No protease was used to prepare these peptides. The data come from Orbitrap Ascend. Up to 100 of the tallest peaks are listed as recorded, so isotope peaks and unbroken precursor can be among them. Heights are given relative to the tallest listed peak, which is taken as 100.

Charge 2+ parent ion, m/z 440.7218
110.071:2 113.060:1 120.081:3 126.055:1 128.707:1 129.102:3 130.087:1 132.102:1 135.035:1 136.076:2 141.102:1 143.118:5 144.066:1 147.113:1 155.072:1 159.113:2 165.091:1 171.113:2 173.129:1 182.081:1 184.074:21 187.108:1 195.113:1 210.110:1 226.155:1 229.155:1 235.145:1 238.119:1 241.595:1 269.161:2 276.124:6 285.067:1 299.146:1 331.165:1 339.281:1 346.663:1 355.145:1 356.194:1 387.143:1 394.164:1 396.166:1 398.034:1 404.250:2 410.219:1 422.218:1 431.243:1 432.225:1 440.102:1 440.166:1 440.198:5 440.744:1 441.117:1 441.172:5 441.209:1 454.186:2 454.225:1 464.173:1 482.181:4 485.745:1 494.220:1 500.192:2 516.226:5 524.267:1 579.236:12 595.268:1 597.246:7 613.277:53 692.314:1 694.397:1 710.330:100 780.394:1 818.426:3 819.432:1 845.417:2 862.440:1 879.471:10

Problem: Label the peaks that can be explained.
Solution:
* 710.330 = y7
* 613.277 = y6
* 579.236 = internal-PPGCSH
* 516.226 = y5
* 143.118 = a2
* 482.181 = internal-PGCSH
* 269.161 = y2
* 110.071 = immonium H
* 171.113 = b2
* 692.314 = y7-H2O
* 132.102 = y1
* 595.268 = y6-H2O
* 356.194 = y3
* 346.663 = y7-H2O++
* 355.145 = internal-PPGC
* 195.113 = internal-PP

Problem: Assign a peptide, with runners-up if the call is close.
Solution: VAPPGCSHL
ID confidence: 0.99
Could also be: none close

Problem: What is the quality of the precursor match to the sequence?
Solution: Error in ppm: +2.0 (calculated m/z 440.7209).

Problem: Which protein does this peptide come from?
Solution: Ubiquitin carboxyl-terminal hydrolase 22 (USP22, Q9UPT9), residues 18 to 26.

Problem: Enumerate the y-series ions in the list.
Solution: y1, y2, y3, y5, y6 and y7.